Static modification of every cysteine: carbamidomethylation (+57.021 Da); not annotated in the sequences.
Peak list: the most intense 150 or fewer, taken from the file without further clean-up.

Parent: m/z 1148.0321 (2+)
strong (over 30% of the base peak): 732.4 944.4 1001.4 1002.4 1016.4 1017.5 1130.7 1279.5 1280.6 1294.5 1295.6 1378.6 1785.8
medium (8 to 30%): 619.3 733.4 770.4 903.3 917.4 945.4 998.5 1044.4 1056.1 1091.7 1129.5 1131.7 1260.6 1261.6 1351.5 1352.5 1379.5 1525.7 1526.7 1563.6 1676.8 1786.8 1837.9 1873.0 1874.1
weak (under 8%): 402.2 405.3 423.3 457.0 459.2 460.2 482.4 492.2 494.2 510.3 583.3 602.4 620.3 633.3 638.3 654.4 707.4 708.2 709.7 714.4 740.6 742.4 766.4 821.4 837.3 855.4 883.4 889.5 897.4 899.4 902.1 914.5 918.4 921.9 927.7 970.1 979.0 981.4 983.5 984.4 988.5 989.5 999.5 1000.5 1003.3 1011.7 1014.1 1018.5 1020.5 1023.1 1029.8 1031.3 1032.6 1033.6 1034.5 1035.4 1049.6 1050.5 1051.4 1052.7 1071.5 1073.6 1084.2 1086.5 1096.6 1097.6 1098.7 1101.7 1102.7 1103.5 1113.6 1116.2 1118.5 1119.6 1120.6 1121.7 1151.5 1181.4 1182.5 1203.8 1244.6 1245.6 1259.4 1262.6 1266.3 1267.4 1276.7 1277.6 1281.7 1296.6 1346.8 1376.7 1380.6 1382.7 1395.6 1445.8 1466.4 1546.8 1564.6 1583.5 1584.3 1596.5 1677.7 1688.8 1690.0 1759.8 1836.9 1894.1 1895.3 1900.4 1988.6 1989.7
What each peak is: 402.2 y4 | 459.2 y5 | 619.3 y6 | 732.4 y7 | 944.4 y9 | 1001.4 y10 | 1279.5 y12 | 1378.6 y13 | 1525.7 y14 | 1688.8 y15 | 1785.8 y16 | 1873.0 y17 | 1091.7 y20²⁺ | 423.3 b4 | 510.3 b5 | 770.4 b7 | 917.4 b8 | 1016.4 b9 | 1294.5 b11 | 1351.5 b12 | 1563.6 b14 | 1676.8 b15 | 1836.9 b16 | 714.4 y7-H2O | 1261.6 y12-H2O | 492.2 b5-H2O | 899.4 b8-H2O | 998.5 b9-H2O | 1129.5 b10-H2O | 742.4 a7 | 988.5 a9 | 460.2 y5 isotope | 620.3 y6 isotope | 733.4 y7 isotope | 918.4 b8 isotope | 945.4 y9 isotope | 999.5 b9-H2O isotope | 1002.4 y10 isotope | 1017.5 b9 isotope | 1280.6 y12 isotope | 1295.6 b11 isotope | 1352.5 b12 isotope | 1379.5 y13 isotope | 1526.7 y14 isotope | 1564.6 b14 isotope | 1677.7 b15 isotope | 1690.0 y15 isotope | 1786.8 y16 isotope | 1874.1 y17 isotope
What it could be:
- LHGDSPYFVMFGPDICGPGTK (prob. 0.99)
Modifications: only the fixed ones
Mass error: -0.2 ppm
Residues whose order the peaks leave open: H2-D4, M10-F11, P13-D14, P18-K21

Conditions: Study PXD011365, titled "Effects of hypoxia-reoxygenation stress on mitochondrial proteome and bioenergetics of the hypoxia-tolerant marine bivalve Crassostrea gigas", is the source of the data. Organism(s): Magallana gigas. Gill mitochondria isolated; total proteins separated by 1D PAGE and in-gel trypsin digested (LTQ Orbitrap Classic), or phosphoproteins enriched with Pro-Q Diamond, short 1D PAGE cleanup, in-gel digestion, StageTips; C18 nanoLC, data-dependent CID MS/MS on LTQ Orbitrap Velos. Sample conditions: material: gill mitochondria; extract: phosphoprotein-enriched mitochondrial proteins. The proteins underwent trypsin digestion. Expect fragment mass errors of up to 0.5 m/z.